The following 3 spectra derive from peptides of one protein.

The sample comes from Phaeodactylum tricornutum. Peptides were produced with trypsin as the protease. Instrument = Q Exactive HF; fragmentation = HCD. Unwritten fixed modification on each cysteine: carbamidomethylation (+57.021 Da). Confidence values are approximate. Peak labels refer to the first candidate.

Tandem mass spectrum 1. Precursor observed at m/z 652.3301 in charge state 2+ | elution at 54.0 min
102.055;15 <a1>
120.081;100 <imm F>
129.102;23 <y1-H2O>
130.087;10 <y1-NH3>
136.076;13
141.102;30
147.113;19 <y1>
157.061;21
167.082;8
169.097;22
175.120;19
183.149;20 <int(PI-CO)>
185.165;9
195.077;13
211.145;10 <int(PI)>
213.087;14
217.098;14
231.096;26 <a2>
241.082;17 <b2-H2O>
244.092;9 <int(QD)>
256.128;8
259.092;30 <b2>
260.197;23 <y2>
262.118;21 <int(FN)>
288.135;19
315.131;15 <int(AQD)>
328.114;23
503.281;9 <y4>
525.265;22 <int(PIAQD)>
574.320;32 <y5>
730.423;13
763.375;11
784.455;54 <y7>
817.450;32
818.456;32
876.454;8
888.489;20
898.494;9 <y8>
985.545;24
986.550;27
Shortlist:
1. EEFNPIAQDIK, 99%
Probable co-eluting peptide: EWPASGGAIGSIR, 2+, precursor 650.84. Ions: y1 175.12, y8 730.42, y9 817.45, y10 888.49, y11 985.55

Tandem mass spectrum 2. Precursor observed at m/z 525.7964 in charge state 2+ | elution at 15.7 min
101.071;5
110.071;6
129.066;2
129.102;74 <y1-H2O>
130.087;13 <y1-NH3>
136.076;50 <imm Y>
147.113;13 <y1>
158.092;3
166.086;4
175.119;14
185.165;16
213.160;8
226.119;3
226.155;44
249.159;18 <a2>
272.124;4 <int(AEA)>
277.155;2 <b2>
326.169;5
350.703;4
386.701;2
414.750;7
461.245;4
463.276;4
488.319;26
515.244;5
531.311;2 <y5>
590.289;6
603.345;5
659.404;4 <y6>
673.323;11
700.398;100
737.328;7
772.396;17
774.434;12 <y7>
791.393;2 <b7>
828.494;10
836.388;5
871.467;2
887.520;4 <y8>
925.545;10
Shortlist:
1. YLDKAEAIK, 99%

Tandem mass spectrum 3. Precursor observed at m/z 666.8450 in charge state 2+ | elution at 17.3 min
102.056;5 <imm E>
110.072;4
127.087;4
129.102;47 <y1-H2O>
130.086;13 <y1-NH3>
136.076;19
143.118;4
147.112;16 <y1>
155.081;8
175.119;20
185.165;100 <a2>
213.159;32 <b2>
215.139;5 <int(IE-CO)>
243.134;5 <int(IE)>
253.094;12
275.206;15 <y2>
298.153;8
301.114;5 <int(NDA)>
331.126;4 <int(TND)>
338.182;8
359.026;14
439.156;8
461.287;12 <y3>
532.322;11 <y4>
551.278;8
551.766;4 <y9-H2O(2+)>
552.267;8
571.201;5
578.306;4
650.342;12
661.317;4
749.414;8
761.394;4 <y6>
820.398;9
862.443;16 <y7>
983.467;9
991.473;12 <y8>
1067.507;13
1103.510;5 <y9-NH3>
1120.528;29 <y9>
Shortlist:
1. VIEETNDAWKK, 99%

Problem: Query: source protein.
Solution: inorganic diphosphatase (PTTT1_LOCUS15833, A0A8J9S6N0).

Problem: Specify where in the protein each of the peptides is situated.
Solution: EEFNPIAQDIK (18-28), YLDKAEAIK (156-164), VIEETNDAWKK (165-175).

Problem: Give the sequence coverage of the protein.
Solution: Coverage = 31/190 residues = 16%.